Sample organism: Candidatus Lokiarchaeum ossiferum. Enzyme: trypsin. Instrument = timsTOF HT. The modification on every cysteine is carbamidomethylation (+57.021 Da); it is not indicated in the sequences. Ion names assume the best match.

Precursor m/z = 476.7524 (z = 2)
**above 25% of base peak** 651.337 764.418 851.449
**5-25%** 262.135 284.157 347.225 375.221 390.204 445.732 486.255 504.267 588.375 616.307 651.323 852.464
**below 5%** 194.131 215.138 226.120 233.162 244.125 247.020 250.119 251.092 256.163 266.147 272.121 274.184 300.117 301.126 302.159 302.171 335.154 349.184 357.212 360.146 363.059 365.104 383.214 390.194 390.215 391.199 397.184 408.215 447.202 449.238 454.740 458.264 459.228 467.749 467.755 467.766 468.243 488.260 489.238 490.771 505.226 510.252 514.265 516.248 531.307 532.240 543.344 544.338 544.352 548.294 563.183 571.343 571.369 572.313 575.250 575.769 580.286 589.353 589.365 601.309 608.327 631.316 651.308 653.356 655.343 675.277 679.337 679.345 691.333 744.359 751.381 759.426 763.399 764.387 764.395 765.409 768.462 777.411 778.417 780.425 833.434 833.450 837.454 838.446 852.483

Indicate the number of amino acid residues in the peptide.
It has 8 residues.

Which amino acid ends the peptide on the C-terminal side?
K = lysine.

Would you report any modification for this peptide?
None.

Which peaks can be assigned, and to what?
| m/z | ion |
|---|---|
| 262.14 | y2 +DK |
| 375.22 | y3 +I |
| 504.27 | y4 +E |
| 651.34 | y5 +F |
| 764.42 | y6 +I |
| 851.45 | y7 +S |
| 302.17 | b3 +TSI |
| 449.24 | b4 +F |
| 244.13 | y2-H2O |
| 357.21 | y3-H2O |
| 486.26 | y4-H2O |
| 833.43 | y7-H2O |
| 284.16 | b3-H2O |
| 467.75 | prec-H2O^2 |
| 468.24 | prec-NH3^2 |
| 390.20 | IFE internal |
| 505.23 | FEID internal |

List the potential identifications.
1. TSIFEIDK	0.99

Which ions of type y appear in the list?
y2, y3, y4, y5, y6 and y7.

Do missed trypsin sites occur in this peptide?
None were missed.